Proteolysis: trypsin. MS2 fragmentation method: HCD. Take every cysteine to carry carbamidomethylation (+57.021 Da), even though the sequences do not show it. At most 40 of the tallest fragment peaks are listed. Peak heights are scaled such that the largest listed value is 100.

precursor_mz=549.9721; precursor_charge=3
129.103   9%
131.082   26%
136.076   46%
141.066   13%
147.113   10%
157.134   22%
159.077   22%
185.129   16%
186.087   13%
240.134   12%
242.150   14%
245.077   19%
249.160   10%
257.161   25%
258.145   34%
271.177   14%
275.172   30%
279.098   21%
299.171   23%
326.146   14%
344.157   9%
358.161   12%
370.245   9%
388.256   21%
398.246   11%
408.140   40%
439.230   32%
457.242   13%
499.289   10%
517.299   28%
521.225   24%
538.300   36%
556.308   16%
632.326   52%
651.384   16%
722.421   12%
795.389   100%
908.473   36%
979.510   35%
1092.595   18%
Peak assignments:
y1 +K 147.11
y2 +Q 275.17
y3 +I 388.26
y4 +E 517.30
y5 +D 632.33
y6 +Y 795.39
y7 +I 908.47
y8 +A 979.51
y9 +L 1092.60
b2 +GT 159.08
b5 +GGA 344.16
b6 +L 457.24
b7 +V 556.31
y1-H2O 129.10
y2-H2O 257.16
y2-NH3 258.15
y3-H2O 370.25
y4-H2O 499.29
b2-H2O 141.07
b5-H2O 326.15
b6-H2O 439.23
b7-H2O 538.30
b8-H2O 651.38
b9-H2O 722.42
a2 131.08
int. AL-CO 157.13
int. AL 185.13
int. GGA 186.09
int. IQ 242.15
int. DE 245.08
int. YD 279.10
int. GGAL 299.17
int. DEI 358.16
int. YDE 408.14
int. IYDE 521.23
Y immonium 136.08
Proposed peptides:
  GTGGALVLAIYDEIQK: 99%
Modified residues: none
Molecular formula: C74H122N18O24
Mass error: +4.0 ppm
Cleavages seen: 12 of 15
Observed mass: 1646.894 Da